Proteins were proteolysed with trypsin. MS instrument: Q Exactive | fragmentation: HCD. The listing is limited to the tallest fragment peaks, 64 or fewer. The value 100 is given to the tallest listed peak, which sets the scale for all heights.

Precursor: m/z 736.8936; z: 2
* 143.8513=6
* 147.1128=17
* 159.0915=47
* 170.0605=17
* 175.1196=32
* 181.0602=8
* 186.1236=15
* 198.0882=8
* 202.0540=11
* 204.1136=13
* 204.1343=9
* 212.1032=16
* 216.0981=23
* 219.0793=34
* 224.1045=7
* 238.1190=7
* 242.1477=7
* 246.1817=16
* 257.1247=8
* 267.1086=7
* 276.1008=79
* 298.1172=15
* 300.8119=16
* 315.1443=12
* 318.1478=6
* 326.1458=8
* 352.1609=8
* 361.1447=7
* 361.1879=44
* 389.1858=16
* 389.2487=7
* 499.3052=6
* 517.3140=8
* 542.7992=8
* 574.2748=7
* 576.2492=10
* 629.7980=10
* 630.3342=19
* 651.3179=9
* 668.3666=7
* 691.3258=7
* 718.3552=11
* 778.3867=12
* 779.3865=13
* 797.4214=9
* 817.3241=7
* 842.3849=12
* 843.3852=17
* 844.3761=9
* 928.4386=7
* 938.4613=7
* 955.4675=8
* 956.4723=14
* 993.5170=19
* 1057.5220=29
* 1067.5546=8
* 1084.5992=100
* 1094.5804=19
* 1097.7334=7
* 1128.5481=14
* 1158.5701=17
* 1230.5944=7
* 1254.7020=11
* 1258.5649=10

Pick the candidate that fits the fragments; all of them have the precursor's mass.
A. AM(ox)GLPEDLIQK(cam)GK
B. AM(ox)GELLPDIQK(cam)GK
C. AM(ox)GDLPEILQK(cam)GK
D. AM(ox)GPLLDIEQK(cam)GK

AM(ox)GLPEDLIQK(cam)GK, listed as A. In terms of matched b and y ions, the counts are 12 for A, 9 for B, 9 for C and 8 for D.

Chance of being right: 90%
Assigned peaks: 1084.5992 -> y9+ | 276.1008 -> b3+ | 361.1879 -> a4+ | 219.0793 -> b2+ | 843.3852 -> b8+ | 147.1128 -> y1+ | 389.1858 -> b4+ | 212.1032 -> b3-CH4SO+ | 186.1236 -> y2-H2O+ | 956.4723 -> b9+ | 779.3865 -> b8-CH4SO+ | 1254.7020 -> y11+ | 204.1343 -> y2+ | 542.7992 -> y9++ | 517.3140 -> y4+ | 938.4613 -> b9-H2O+ | 389.2487 -> y3+ | 318.1478 -> internal-M(ox)GL